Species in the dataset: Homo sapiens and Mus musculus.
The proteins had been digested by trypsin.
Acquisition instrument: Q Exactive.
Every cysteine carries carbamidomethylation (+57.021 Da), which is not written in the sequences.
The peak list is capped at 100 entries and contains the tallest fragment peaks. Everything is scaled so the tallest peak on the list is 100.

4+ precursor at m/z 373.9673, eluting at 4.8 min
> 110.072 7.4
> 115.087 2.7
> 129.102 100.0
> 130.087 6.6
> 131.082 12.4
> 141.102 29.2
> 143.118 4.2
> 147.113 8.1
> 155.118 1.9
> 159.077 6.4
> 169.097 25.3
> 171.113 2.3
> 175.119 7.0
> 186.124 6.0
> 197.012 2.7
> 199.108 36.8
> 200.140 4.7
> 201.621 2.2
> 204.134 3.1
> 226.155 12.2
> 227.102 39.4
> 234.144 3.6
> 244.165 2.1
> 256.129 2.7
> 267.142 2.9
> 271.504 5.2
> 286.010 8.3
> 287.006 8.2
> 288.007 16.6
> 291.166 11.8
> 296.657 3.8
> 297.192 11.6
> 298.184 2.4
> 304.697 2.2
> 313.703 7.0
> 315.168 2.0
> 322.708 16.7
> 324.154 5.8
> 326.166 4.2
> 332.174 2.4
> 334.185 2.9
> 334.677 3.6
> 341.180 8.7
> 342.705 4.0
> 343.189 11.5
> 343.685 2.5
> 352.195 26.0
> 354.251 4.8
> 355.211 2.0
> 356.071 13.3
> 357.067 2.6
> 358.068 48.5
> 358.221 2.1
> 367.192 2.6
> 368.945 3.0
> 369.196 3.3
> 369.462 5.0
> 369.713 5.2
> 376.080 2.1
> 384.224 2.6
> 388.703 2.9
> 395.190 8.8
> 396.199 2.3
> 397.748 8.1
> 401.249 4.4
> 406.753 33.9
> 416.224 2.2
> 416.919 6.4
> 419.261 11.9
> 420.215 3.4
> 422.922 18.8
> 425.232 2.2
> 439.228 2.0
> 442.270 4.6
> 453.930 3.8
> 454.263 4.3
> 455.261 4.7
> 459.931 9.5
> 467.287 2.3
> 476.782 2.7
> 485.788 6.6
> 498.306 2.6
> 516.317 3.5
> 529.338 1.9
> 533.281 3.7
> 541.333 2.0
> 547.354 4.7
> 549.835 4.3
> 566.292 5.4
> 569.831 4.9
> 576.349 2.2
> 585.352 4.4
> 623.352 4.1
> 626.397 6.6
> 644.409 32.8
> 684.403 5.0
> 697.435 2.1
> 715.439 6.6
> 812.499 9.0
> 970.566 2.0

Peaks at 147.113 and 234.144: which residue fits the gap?
Observed 87.031, residue mass 87.032, matched to serine (S).

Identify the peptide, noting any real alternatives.
- PEPAKSAPAPKKGSK: 0.99

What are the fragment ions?
129.102	y1-H2O+
130.087	y1-NH3+
131.082	SA-CO internal
141.102	PA-CO internal
147.113	y1+
159.077	SA internal
169.097	PA internal
186.124	KG internal
199.108	a2+
200.140	AK internal
201.621	y4-NH3++
226.155	PK internal
227.102	b2+
234.144	y2+
256.129	SAP internal
271.504	y8+++
291.166	y3+
296.657	b6-H2O++
297.192	PAK internal
313.703	y6-H2O++
322.708	y6++
324.154	b3+
332.174	b7-H2O++
341.180	b7++
354.251	PKK internal
369.462	precursor-H2O++++
369.713	precursor-NH3++++
384.224	PAKS internal
395.190	b4+
397.748	y8-H2O++
401.249	y4-H2O+
406.753	y8++
416.224	b9-H2O++
419.261	y4+
422.922	y13+++
442.270	y9++
455.261	PAKSA internal
476.782	y10-H2O++
485.788	y10++
498.306	PKKGS internal
547.354	y5+
549.835	y11++
576.349	y12-H2O++
585.352	y12++
626.397	y6-H2O+
644.409	y6+
697.435	y7-H2O+
715.439	y7+
812.499	y8+
970.566	y10+

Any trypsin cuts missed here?
Number missed: 3, directly after K5, K11 and K12.